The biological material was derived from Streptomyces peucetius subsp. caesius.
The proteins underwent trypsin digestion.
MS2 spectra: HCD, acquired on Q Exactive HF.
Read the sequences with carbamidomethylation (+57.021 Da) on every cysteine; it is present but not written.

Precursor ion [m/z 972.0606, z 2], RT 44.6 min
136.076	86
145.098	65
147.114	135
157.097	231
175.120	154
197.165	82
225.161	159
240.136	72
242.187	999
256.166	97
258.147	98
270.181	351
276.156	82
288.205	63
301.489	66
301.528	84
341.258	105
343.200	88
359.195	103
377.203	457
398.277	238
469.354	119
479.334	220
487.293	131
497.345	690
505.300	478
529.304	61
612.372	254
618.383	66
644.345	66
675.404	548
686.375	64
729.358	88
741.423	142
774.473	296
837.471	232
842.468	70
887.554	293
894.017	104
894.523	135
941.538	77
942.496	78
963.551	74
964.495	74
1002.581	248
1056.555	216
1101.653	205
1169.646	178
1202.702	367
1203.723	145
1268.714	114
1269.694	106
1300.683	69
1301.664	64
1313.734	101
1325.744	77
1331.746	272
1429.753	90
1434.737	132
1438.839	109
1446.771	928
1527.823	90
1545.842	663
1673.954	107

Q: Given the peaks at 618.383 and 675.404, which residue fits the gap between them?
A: The step is 57.021; glycine (G) has residue mass 57.021 and matches it.

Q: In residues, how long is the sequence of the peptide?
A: Residues: 18.

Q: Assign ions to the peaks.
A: 147.11 [y1], 276.16 [y2], 377.20 [y3], 505.30 [y4], 618.38 [y5], 675.40 [y6], 774.47 [y7], 887.55 [y8], 1002.58 [y9], 1101.65 [y10], 1202.70 [y11], 1331.75 [y12], 1446.77 [y13], 1545.84 [y14], 837.47 [y15 2+], 894.02 [y16 2+], 157.10 [b2], 270.18 [b3], 398.28 [b4], 497.35 [b5], 612.37 [b6], 741.42 [b7], 842.47 [b8], 941.54 [b9], 1056.56 [b10], 1169.65 [b11], 1268.71 [b12], 1325.74 [b13], 258.15 [y2-H2O], 359.20 [y3-H2O], 487.29 [y4-H2O], 1313.73 [y12-H2O], 1429.75 [y13-NH3], 1527.82 [y14-H2O], 479.33 [b5-H2O], 242.19 [a3], 469.35 [a5], 963.55 [parent-NH3 2+], 341.26 [int. VLK], 343.20 [int. KVN[Deamidated]], 894.52 [y16 2+ isotope]

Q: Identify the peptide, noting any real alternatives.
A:
* GVLKVN[Deamidated]ETVDIVGIKTEK (prob. 99%)